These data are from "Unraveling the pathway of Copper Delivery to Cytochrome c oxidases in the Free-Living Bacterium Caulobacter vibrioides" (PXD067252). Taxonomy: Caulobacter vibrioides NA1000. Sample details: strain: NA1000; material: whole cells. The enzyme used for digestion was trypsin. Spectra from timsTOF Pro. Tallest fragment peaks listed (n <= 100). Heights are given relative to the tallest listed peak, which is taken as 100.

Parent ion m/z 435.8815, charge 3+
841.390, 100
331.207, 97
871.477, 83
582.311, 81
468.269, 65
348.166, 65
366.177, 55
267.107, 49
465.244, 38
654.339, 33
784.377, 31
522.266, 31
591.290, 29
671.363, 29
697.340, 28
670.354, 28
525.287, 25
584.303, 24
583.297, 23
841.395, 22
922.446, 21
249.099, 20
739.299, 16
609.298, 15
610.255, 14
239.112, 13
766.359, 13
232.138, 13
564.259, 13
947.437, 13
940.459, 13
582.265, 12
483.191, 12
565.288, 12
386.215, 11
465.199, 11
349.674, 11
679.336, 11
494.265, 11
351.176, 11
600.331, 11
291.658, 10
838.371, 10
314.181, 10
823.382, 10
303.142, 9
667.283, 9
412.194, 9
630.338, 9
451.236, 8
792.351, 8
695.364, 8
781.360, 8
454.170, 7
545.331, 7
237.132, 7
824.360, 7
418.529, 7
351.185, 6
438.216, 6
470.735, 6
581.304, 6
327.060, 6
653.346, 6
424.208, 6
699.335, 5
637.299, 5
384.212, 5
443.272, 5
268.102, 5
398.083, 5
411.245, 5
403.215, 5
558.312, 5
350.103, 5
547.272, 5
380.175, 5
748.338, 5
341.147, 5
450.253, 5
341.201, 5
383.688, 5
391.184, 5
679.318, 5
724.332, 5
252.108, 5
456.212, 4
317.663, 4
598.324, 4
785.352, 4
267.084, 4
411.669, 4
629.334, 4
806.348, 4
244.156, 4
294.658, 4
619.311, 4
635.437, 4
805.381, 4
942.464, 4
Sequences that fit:
1. HEVVGSDGGHVGR: 99%
PTMs: none
Elemental formula: C53H84N20O19
Monoisotopic mass: 1304.6222 Da
Precursor mass error: +0.4 ppm
Explained intensity: 60%
Bond coverage: 10 of 12
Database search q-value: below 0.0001
Protein match: DUF2171 domain-containing protein (CCNA_01601, A0A0H3C7U6)
Protein positions: 11-23
Organism: Caulobacter vibrioides
Neutral mass: 1304.623 Da
Residues whose order the peaks leave open: H1-E2, G12-R13
Peak assignments: 232.138 = y2; 331.207 = y3; 468.269 = y4; 525.287 = y5; 582.311 = y6; 291.658 = y6++; 697.340 = y7; 784.377 = y8; 841.390 = y9; 940.459 = y10; 470.735 = y10++; 267.107 = b2; 366.177 = b3; 465.244 = b4; 522.266 = b5; 609.298 = b6; 724.332 = b7; 781.360 = b8; 391.184 = b8++; 838.371 = b9; 314.181 = y3-NH3; 451.236 = y4-NH3; 565.288 = y6-NH3; 679.318 = y7-H2O; 766.359 = y8-H2O; 383.688 = y8-H2O++; 823.382 = y9-H2O; 824.360 = y9-NH3; 412.194 = y9-H2O++; 922.446 = y10-H2O; 249.099 = b2-H2O; 348.166 = b3-H2O; 591.290 = b6-H2O; 239.112 = a2; 581.304 = a6; 237.132 = internal-HV; 252.108 = internal-GGH; 351.176 = internal-GGHV